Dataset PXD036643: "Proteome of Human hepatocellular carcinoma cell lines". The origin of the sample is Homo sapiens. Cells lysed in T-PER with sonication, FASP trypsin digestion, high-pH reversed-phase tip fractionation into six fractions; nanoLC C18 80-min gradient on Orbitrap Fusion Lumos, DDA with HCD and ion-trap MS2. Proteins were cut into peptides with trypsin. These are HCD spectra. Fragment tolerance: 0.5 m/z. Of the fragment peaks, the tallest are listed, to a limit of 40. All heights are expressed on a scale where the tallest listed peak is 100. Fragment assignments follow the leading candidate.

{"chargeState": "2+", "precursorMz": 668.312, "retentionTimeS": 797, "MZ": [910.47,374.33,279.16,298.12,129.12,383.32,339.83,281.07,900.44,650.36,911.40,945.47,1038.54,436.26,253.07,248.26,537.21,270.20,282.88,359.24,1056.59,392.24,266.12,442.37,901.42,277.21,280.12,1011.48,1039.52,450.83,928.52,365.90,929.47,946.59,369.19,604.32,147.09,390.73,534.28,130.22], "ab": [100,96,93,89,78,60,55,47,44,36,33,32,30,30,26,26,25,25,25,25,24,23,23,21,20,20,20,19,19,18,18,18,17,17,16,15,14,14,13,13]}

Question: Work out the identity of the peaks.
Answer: y1+ at 147.09; y2+ at 248.26; y4+ at 537.21; y5+ at 650.36; y7+ at 910.47; y8+ at 1038.54; b2+ at 298.12; y1-H2O+ at 129.12; y3-H2O+ at 359.24; a2+ at 270.20; y7+ M+1 at 911.40; y8+ M+1 at 1039.52

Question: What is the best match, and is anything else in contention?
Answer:
1. C[Carbamidomethyl]HKPYLC[Carbamidomethyl]ETK (99%)

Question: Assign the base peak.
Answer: For m/z 910.47, the assignment is y7+: the last 7 residues (PYLCETK), charge 1+.

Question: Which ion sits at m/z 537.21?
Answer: Peak m/z 537.21 -> y4+: the last 4 residues (CETK), charge 1+.

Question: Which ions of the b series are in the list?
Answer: b2.